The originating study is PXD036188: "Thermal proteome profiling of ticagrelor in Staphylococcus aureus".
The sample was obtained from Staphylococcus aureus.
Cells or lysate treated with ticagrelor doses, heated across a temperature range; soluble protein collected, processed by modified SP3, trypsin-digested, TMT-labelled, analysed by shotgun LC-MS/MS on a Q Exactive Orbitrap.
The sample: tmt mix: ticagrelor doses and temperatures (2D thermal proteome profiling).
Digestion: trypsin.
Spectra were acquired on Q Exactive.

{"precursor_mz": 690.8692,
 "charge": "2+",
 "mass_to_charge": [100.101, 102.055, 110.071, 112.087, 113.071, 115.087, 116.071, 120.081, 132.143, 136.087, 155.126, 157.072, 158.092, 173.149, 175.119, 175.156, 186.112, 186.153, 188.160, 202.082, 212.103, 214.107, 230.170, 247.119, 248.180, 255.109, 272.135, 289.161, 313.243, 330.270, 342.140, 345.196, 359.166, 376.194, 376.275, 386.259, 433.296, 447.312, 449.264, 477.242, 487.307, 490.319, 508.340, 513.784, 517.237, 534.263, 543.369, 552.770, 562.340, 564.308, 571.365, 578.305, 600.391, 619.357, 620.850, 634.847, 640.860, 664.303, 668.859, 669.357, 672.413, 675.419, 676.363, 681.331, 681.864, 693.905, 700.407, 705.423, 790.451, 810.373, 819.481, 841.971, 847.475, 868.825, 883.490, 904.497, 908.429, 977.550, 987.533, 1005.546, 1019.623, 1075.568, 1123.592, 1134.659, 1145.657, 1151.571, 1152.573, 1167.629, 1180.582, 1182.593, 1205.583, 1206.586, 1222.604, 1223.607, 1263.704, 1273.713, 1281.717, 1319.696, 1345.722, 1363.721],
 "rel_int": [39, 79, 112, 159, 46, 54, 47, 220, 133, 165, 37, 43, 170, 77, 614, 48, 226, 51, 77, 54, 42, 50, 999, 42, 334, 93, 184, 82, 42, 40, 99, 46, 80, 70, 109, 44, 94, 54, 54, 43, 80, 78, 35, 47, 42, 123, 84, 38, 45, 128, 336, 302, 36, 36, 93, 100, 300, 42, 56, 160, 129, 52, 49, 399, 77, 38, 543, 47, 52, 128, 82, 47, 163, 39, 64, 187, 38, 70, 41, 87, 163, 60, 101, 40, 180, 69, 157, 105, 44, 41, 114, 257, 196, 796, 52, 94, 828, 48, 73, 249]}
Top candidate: [TMT6plex]-IK[Succinyl]EFGTSNR (90%)
Mods: a TMT 6/10/11-plex tag on the N-terminus and succinylation on K2
Formula: C57[13C]4H98N15[15N]O20
Precursor error: -0.7 ppm
Share of listed intensity explained: 40%
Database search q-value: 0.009
Protein: Fructose-bisphosphate aldolase (fba, P67477)
Measured neutral mass: 1379.724 Da
Fragment annotation: 175.12 (y(1)); 289.16 (y(2)); 376.19 (y(3)); 477.24 (y(4)); 534.26 (y(5)); 681.33 (y(6)); 810.37 (y(7)); 571.37 (b(2)); 700.41 (b(3)); 847.48 (b(4)); 904.50 (b(5)); 1005.55 (b(6)); 158.09 (y(1)-NH3); 272.14 (y(2)-NH3); 359.17 (y(3)-NH3); 517.24 (y(5)-NH3); 664.30 (y(6)-NH3); 987.53 (b(6)-H2O); 543.37 (a(2)); 672.41 (a(3)); 819.48 (a(4)); 977.55 (a(6)); 681.86 (p-H2O++); 102.06 (imm(E)); 112.09 (imm(R-NH3)); 120.08 (imm(F)); 230.17 (intact tag)